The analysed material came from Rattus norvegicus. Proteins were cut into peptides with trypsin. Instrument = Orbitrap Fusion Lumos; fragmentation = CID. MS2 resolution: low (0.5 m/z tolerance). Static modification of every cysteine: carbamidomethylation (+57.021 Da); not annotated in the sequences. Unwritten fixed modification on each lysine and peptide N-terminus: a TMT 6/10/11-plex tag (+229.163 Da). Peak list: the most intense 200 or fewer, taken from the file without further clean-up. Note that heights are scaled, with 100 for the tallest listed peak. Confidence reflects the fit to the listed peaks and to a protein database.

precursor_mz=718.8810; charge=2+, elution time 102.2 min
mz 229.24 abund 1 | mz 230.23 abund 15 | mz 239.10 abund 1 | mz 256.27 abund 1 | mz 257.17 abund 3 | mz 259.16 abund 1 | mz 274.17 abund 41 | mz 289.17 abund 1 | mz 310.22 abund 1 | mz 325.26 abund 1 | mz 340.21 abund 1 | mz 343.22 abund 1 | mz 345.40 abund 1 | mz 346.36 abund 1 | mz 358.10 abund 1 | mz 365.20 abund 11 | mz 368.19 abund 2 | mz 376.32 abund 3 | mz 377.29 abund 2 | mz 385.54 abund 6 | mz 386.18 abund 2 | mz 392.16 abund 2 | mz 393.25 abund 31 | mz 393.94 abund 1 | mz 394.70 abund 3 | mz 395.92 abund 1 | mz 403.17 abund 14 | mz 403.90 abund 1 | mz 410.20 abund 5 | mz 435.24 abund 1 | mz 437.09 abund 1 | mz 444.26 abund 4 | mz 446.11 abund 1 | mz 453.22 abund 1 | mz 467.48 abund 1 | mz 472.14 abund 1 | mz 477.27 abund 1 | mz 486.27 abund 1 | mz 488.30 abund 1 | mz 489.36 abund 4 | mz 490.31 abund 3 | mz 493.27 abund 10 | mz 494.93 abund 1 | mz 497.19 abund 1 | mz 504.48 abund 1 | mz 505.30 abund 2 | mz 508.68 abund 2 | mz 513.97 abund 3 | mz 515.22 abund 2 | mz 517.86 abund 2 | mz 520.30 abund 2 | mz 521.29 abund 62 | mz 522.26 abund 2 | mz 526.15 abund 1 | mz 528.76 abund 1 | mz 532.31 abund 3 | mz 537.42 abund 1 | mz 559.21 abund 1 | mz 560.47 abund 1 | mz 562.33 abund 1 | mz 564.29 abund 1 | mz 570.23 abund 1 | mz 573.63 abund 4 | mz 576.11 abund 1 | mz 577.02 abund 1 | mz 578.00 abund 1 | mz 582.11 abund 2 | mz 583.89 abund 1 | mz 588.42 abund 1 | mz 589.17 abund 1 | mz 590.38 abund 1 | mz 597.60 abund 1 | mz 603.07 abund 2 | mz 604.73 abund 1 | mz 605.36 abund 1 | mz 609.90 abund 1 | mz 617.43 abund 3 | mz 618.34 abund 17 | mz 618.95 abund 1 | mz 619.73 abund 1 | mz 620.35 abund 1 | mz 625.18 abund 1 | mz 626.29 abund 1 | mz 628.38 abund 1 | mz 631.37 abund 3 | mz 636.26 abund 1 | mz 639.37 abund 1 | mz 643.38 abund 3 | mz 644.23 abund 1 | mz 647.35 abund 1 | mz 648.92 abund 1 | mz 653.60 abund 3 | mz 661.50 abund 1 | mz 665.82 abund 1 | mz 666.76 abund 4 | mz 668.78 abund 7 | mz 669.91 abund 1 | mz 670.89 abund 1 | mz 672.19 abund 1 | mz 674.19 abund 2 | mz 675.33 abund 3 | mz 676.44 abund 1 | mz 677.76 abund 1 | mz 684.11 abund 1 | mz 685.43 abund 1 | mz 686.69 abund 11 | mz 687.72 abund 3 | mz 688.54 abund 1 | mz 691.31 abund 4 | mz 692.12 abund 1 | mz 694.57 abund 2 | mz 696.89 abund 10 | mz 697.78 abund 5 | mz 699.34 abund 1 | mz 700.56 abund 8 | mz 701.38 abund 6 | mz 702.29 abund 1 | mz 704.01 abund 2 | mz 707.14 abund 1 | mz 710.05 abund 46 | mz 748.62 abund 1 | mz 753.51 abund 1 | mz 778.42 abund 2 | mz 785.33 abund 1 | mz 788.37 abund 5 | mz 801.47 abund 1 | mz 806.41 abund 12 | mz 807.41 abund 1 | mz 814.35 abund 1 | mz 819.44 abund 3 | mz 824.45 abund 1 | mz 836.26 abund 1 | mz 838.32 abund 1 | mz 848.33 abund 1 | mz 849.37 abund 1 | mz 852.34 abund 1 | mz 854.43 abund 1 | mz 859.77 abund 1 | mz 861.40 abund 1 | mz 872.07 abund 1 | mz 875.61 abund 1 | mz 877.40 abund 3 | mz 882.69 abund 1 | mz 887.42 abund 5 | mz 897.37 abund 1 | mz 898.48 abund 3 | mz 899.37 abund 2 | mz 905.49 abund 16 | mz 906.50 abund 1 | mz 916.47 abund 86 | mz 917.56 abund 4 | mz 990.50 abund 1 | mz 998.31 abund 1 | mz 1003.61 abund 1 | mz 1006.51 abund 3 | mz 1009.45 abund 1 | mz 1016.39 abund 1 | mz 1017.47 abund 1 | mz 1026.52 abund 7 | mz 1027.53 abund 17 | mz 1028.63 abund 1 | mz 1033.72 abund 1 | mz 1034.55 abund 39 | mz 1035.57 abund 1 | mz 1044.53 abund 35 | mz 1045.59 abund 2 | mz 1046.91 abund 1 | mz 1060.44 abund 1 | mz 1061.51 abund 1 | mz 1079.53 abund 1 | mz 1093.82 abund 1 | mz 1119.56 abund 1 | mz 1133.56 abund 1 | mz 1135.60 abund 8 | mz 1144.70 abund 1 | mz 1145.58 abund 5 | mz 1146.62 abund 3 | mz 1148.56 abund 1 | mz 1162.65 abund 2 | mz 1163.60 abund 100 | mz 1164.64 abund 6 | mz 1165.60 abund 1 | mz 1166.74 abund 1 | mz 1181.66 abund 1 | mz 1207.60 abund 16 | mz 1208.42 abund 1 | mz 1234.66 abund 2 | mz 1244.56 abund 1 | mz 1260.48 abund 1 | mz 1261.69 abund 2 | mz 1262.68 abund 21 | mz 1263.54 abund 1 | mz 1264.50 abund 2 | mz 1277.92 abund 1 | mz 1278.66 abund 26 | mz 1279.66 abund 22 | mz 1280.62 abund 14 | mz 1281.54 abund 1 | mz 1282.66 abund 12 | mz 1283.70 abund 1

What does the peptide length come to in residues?
The peptide is 10 residues long.

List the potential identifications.
YQPTSVEEVR
ID confidence: 0.99

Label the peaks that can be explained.
y2 274.17, y3 403.17, y4 532.31, y5 631.37, y7 819.44, y7++ 410.20, y8 916.47, y9 1044.53, b1 393.25, b2 521.29, b3 618.34, b5 806.41, b6 905.49, b7 1034.55, b8 1163.60, b9 1262.68, y2-NH3 257.17, y8-H2O 898.48, y9-H2O 1026.52, y9-NH3 1027.53, b5-H2O 788.37, b6-H2O 887.42, b8-H2O 1145.58, a1 365.20, a2 493.27, a4 691.31, a7 1006.51, a8 1135.60, precursor-H2O++ 710.05, b2 iso1 522.26, b5 iso1 807.41, b6 iso1 906.50, y8 iso1 917.56, y9-NH3 iso1 1028.63, b7 iso1 1035.57, y9 iso1 1045.59, b8 iso1 1164.64, b9 iso1 1263.54